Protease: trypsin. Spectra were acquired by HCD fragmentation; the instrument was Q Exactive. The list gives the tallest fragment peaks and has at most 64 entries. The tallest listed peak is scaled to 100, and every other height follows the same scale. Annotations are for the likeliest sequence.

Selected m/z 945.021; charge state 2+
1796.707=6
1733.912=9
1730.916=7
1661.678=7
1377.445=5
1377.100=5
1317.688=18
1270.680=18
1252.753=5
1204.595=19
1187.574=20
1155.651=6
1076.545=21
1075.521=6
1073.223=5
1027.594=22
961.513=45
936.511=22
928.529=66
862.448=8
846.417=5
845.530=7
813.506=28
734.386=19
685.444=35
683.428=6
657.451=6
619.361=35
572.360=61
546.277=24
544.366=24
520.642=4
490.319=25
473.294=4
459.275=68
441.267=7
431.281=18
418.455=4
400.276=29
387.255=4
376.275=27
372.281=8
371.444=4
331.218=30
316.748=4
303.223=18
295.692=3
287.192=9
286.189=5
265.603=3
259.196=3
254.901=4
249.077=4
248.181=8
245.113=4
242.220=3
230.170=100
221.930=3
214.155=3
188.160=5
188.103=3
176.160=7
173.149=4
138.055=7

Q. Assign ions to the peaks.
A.
  376.275 y1 +K[TMT6plex]
  490.319 y2 +N
  619.361 y3 +E
  734.386 y4 +D
  862.448 y5 +Q
  961.513 y6 +V
  1076.545 y7 +D
  1204.595 y8 +Q
  1317.688 y9 +L
  331.218 b1 +[TMT6plex]-T
  459.275 b2 +Q
  572.360 b3 +L
  685.444 b4 +L
  813.506 b5 +Q
  928.529 b6 +D
  1027.594 b7 +V
  1155.651 b8 +Q
  1270.680 b9 +D
  473.294 y2-NH3
  1187.574 y8-NH3
  441.267 b2-H2O
  303.223 a1
  431.281 a2
  544.366 a3
  657.451 a4
  936.511 parent-NH3++
  230.170 whole tag

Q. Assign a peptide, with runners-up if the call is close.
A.
1) [TMT6plex]-TQLLQDVQDENK[TMT6plex], very strong, 99%

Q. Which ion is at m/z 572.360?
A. The peak at m/z 572.360 is assigned to b3, which represents the first 3 residues (TQL), charge 1+.